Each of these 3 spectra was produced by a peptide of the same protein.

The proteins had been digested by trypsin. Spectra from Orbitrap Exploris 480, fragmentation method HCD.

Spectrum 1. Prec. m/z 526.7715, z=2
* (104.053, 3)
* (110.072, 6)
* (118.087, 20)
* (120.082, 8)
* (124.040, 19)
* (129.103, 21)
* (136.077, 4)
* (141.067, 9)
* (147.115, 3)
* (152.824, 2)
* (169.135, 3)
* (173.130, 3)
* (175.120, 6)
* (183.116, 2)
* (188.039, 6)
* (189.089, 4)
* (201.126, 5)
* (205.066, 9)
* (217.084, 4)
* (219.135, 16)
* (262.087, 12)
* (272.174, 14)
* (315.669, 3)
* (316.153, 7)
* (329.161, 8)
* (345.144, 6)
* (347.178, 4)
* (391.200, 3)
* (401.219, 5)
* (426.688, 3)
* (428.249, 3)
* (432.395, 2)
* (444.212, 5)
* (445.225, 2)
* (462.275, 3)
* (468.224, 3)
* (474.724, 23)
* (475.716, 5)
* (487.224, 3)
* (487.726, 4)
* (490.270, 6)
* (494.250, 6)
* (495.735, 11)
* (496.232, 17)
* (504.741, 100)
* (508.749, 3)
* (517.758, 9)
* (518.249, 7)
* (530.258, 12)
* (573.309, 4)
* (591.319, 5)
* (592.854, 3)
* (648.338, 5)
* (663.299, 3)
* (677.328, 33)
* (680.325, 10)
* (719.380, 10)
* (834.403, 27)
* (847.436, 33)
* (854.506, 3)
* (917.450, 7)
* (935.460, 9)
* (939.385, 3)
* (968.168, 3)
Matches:
1) KFDVTGADTV, 99%
Peak identities:
834.40,b8
118.09,y1
219.14,y2
719.38,b7
935.46,b9
517.76,prec-H2O^2+
120.08,imm. F
917.45,b9-H2O
316.15,y3-H2O
490.27,b4
345.14,internal TGAD
591.32,b5
201.13,y2-H2O
648.34,b6
444.21,y5-H2O
573.31,b5-H2O
391.20,b3
462.28,a4
315.67,b6-H2O^2+
468.22,b9^2+

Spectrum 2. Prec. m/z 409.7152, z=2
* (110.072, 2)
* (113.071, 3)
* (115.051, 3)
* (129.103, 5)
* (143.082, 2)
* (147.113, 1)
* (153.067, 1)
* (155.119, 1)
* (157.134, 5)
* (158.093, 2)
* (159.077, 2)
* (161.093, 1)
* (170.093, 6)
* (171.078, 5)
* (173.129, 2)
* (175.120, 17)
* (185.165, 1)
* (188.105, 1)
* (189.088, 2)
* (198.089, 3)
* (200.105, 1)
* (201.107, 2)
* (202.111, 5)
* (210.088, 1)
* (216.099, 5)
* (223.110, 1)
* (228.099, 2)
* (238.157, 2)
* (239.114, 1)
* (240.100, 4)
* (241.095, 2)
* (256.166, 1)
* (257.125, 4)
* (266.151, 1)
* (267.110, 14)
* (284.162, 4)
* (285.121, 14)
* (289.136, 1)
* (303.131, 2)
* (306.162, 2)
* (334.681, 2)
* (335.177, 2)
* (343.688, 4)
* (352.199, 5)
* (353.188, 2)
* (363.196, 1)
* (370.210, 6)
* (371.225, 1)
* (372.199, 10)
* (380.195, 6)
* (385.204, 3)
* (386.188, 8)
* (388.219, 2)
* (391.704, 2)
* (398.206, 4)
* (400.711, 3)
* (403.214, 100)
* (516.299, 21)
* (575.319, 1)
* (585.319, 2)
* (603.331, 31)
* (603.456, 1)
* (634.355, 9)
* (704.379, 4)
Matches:
1) GGTSIPMR, 99%
Peak identities:
403.21,y3
603.33,y5
516.30,y4
175.12,y1
285.12,b4-H2O
372.20,y7-H2O^2+
386.19,y3-NH3
171.08,internal TS-H2O
216.10,b3
704.38,y6
398.21,b5-H2O
343.69,y6-H2O^2+
400.71,prec-H2O^2+
115.05,b2
198.09,b3-H2O
385.20,y3-H2O
306.16,y2
303.13,b4
585.32,y5-H2O
158.09,y1-NH3
189.09,internal TS
159.08,internal GT
161.09,internal TS-CO
188.11,a3
289.14,y2-NH3

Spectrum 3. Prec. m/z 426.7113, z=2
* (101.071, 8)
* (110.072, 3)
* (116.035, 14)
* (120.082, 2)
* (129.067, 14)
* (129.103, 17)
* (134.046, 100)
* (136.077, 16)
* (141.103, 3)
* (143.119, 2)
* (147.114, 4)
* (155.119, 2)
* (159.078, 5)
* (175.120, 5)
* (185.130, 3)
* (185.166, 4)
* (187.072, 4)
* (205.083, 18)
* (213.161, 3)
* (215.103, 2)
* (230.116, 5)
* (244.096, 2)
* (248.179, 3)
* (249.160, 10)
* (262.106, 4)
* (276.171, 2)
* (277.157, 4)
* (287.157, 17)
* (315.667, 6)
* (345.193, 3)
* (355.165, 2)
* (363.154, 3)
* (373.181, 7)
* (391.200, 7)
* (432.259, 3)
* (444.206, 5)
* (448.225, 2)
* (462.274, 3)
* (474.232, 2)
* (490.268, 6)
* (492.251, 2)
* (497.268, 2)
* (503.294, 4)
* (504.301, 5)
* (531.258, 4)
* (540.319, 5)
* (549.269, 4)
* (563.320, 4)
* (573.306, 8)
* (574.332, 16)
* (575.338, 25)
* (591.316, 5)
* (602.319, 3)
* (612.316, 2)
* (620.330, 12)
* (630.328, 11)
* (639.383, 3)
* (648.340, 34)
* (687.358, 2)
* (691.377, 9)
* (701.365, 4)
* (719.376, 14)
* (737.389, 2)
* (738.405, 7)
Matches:
1) KFDVTGAD, 99%
Peak identities:
134.05,y1
648.34,b6
205.08,y2
287.16,b5-H2O^2+
116.04,y1-H2O
719.38,b7
129.07,internal GA
630.33,b6-H2O
691.38,a7
573.31,b5-H2O
101.07,internal GA-CO
391.20,b3
315.67,b6-H2O^2+
490.27,b4
159.08,internal TG
230.12,internal TGA
444.21,y5-H2O
591.32,b5
701.37,b7-H2O
563.32,a5
262.11,y3
187.07,y2-H2O
363.15,y4
462.27,a4
248.18,a2
244.10,y3-H2O
276.17,b2
120.08,imm. F
215.10,internal DV

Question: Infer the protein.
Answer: Adenylyl-sulfate reductase subunit beta (aprB, A0A4P6HNY9, Solidesulfovibrio carbinolicus).

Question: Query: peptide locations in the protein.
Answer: GGTSIPMR (74-81), KFDVTGAD (145-152), KFDVTGADTV (145-154).

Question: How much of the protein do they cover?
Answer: They cover 18 of 163 residues (11%).